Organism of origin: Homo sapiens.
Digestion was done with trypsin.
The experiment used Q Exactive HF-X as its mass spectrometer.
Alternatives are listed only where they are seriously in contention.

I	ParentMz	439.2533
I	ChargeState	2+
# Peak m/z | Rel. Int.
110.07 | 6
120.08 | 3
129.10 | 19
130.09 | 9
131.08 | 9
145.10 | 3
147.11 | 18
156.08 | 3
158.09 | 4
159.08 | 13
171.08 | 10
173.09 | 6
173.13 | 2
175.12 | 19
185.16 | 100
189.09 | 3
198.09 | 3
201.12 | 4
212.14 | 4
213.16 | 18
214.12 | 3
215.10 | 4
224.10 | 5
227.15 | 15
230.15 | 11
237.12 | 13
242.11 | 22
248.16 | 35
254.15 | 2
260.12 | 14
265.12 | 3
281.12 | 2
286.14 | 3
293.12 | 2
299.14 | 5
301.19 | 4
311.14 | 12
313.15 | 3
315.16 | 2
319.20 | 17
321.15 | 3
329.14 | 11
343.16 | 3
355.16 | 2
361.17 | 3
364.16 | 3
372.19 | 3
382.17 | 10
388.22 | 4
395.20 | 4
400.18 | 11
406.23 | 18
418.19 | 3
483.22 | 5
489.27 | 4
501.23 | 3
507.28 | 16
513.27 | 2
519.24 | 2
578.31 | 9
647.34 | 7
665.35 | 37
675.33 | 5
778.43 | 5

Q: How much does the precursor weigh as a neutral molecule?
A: Neutral mass: 876.492 Da; formula: (m/z − 1.00728) × 2.

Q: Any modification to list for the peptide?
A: Modifications to report: none.

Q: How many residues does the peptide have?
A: The peptide is 9 residues long.

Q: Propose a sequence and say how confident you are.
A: VLSATSATK
P(correct): 99%

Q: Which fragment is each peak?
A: 129.10 (y1-H2O); 130.09 (y1-NH3); 131.08 (SA-CO internal); 145.10 (AT-CO internal); 147.11 (y1); 159.08 (SA internal); 171.08 (TS-H2O internal); 173.09 (AT internal); 173.13 (LS-CO internal); 185.16 (a2); 189.09 (TS internal); 201.12 (LS internal); 213.16 (b2); 230.15 (y2-H2O); 242.11 (SAT-H2O internal); 248.16 (y2); 260.12 (SAT internal); 301.19 (y3-H2O); 319.20 (y3); 361.17 (TSAT internal); 388.22 (y4-H2O); 406.23 (y4); 489.27 (y5-H2O); 507.28 (y5); 578.31 (y6); 647.34 (y7-H2O); 665.35 (y7); 778.43 (y8)